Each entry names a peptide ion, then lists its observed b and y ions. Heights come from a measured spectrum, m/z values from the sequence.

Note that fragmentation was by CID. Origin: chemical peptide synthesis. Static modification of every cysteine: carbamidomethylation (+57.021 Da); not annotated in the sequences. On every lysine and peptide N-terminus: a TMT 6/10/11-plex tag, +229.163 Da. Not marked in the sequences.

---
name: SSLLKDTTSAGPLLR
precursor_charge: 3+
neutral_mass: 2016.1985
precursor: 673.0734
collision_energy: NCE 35
MZ: [317.202, 404.234, 458.267, 494.334, 498.340, 515.780, 517.318, 551.847, 555.361, 602.371, 626.398, 630.402, 652.895, 694.409, 696.411, 713.430, 731.930, 750.951, 760.440, 807.493, 808.967, 814.478, 851.009, 865.509, 915.526, 922.051, 1030.553, 1102.687]
abundance: [0.04, 0.04, 0.01, 0.16, 0.04, 0.05, 0.10, 1.00, 0.10, 0.19, 0.07, 0.12, 0.22, 0.10, 0.12, 0.15, 0.15, 0.18, 0.60, 0.11, 0.11, 0.12, 0.30, 0.51, 0.62, 0.40, 0.11, 0.01]
assignment: ["b1", "b2", "y9^2", "b5^2", "y4", "y10^2", "b3", "b6^2", "y5", "b7^2", "y6", "b4", "b8^2", "y11^2", "b9^2", "y7", "b10^2", "y12^2", "b11^2", "y13^2", "b12^2", "y8", "y14^2", "b13^2", "y9", "b14^2", "y10", "b6"]

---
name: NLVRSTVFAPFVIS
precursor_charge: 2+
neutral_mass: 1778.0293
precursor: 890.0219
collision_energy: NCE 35
MZ: [344.213, 457.297, 500.311, 562.324, 573.845, 609.364, 633.361, 657.890, 731.424, 780.959, 837.501, 999.615, 1146.683, 1217.720, 1223.678, 1461.842, 1560.910]
abundance: [0.05, 0.03, 0.01, 0.04, 0.03, 0.07, 0.01, 0.10, 0.61, 1.00, 0.34, 0.04, 0.07, 0.23, 0.01, 0.02, 0.02]
assignment: ["b1", "b2", "b7^2", "y5", "b8^2", "b9^2", "y6", "b10^2", "b11^2", "b12^2", "b13^2", "b7", "b8", "b9", "y11", "b11", "b12"]

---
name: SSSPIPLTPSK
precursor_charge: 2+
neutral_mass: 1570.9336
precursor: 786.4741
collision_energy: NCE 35
MZ: [317.202, 376.276, 404.234, 436.276, 463.308, 491.266, 492.818, 560.361, 588.319, 661.408, 701.403, 774.492, 798.456, 871.545, 911.540, 984.629, 1012.588, 1081.682, 1168.714, 1196.672, 1255.746]
abundance: [0.05, 0.13, 0.10, 0.02, 0.12, 0.29, 0.13, 0.74, 0.02, 0.23, 0.87, 0.02, 0.01, 1.00, 0.18, 0.05, 0.32, 0.28, 0.06, 0.03, 0.04]
assignment: ["b1", "y1", "b2", "y6^2", "y2", "b3", "y7^2", "y3", "b4", "y4", "b5", "y5", "b6", "y6", "b7", "y7", "b8", "y8", "y9", "b10", "y10"]

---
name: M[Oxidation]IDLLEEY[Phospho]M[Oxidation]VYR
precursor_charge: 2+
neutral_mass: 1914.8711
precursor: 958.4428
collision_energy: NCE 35
MZ: [338.182, 377.206, 437.251, 478.683, 490.290, 543.204, 584.286, 599.746, 605.317, 656.288, 713.802, 718.401, 770.344, 827.316, 831.485, 960.527, 1085.401, 1089.570, 1198.485, 1311.569, 1332.600, 1426.596, 1479.635, 1539.680, 1578.703, 1741.767]
abundance: [0.05, 0.21, 0.02, 0.01, 0.31, 0.03, 0.09, 0.03, 0.67, 0.03, 0.21, 0.17, 0.19, 0.31, 0.34, 0.04, 0.13, 0.22, 0.19, 1.00, 0.11, 0.24, 0.04, 0.37, 0.03, 0.10]
assignment: ["y2", "b1", "y3", "y6^2", "b2", "y7^2", "y4", "y8^2", "b3", "y9^2", "y10^2", "b4", "y11^2", "y5", "b5", "b6", "y7", "b7", "y8", "y9", "b8", "y10", "b9", "y11", "b10", "b11"]